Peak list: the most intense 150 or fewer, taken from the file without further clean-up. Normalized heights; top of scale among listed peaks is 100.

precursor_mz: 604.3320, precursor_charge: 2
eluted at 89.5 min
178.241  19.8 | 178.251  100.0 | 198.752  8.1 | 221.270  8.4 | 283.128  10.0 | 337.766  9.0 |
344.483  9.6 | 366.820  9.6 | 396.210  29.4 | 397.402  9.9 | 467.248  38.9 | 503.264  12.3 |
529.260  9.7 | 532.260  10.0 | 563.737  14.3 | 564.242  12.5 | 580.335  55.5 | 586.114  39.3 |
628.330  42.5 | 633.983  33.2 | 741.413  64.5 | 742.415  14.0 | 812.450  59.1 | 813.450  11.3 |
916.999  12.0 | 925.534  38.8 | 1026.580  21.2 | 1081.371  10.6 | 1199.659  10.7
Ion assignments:
283.128: y2 +TY
396.210: y3 +L
467.248: y4 +A
580.335: y5 +L
529.260: b5
628.330: b6 +V
741.413: b7 +L
812.450: b8 +A
925.534: b9 +L
1026.580: b10 +T
742.415: b7 M+1
813.450: b8 M+1
Best candidate: ATDIQVLALTY
Assignment confidence: 0.99
Formula: C55H90N12O18
Error: -0.1 ppm
Share of listed intensity explained: 55%
Bond coverage: 6 of 10
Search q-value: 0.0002
Protein's organism: Homo sapiens
Order taken from the database: A1-Q5

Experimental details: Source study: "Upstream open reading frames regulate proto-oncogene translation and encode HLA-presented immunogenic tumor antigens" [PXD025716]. The sample was taken from Homo sapiens. Experimental condition: material: CD34-enriched hematopoietic progenitor cells from mobilized blood; clinical group: benign (no hematological malignancy); extract: HLA class I peptides (W6/32 immunoaffinity); method: nano-LC-MS/MS, Orbitrap Fusion Lumos, CID, positive. The peptides under study were measured in the absence of a protease digestion step. Fragmentation = CID.